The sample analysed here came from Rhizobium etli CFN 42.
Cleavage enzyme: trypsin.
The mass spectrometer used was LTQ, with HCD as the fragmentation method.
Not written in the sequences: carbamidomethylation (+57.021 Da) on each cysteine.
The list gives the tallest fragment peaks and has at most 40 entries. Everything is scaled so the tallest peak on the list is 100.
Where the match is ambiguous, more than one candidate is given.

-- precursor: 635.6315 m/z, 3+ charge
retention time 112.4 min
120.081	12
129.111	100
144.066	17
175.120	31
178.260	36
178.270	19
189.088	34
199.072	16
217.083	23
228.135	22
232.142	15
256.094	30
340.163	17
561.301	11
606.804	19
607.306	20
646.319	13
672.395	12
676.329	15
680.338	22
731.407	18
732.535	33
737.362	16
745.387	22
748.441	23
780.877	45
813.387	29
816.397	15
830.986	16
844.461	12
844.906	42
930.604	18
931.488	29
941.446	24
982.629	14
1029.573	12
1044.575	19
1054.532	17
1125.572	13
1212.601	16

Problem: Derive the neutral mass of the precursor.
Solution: 1903.873 Da = 3 × (m/z − 1.00728).

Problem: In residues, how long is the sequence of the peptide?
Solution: Residues: 18.

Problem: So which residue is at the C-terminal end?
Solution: It is arginine (R).

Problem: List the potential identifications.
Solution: DTGASNFSALQHDLSEGR
Match confidence: 0.99

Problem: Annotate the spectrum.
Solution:
175.120 → y1
232.142 → y2
561.301 → y5
676.329 → y6
813.387 → y7
941.446 → y8
1054.532 → y9
1125.572 → y10
1212.601 → y11
606.804 → y11^2
680.338 → y12^2
737.362 → y13^2
780.877 → y14^2
816.397 → y15^2
844.906 → y16^2
217.083 → b2
199.072 → b2-H2O
256.094 → b3-H2O
189.088 → a2
120.081 → immonium F
607.306 → y11^2 13C

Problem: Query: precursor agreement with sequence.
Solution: Expected m/z 635.6293; deviation +3.5 ppm.

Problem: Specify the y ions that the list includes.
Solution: y1, y2, y5, y6, y7, y8, y9, y10, y11, y12, y13, y14, y15 and y16.

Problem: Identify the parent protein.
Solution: DNA ligase (ATP) (RHE_CH00617, Q2KCK3), residues 134 to 151.

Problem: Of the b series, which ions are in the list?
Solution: b2.